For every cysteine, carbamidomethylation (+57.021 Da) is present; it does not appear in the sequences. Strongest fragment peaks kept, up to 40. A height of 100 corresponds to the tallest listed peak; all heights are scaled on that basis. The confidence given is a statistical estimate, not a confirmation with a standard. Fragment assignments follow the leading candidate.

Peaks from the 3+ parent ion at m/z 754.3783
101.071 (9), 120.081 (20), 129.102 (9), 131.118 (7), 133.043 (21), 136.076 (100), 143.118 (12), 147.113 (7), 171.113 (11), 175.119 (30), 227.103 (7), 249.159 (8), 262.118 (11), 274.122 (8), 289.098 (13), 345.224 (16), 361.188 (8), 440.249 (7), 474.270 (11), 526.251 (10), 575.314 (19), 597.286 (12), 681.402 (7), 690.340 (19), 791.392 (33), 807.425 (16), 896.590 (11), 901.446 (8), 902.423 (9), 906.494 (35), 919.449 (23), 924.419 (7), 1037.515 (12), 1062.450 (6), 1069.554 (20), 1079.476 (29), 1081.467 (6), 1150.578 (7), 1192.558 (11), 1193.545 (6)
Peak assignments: y1 = 175.119, y3 = 345.224, y4 = 474.270, y5 = 575.314, y6 = 690.340, y7 = 791.392, y8 = 919.449, y9 = 1079.476, y10 = 1192.558, b6 = 597.286, b8 = 807.425, b9 = 906.494, b10 = 1069.554, y8-18 = 901.446, y8-17 = 902.423, y9-17 = 1062.450, int(GI-28) = 143.118, int(GI) = 171.113, int(PE) = 227.103, int(LC) = 274.122, int(CQ) = 289.098, int(PEGIE) = 526.251, imm. Q = 101.071, imm. C(cam) = 133.043, imm. Y = 136.076
Ranking: {"APEGIEPLVYLCQTDTEAVR": "very strong"}
PTMs: only the fixed ones
Monoisotopic mass: 2260.1045 Da
Bonds covered: 12 of 19
Source protein: Rho family-interacting cell polarization regulator 1 (RIPOR1, Q6ZS17)
Residues whose order the peaks leave open: A1-E6, P7-L8, A18-V19

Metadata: Sample: Homo sapiens. Recorded for this sample: strain: primary erythroid progenitor (CFU-E) cells; material: whole cell lysate; clinical group: healthy donor; treatment: unstimulated, growth factor deprived; method: label-free LC-MS/MS, Q Exactive. The proteins had been digested by trypsin. The fragments were produced by HCD.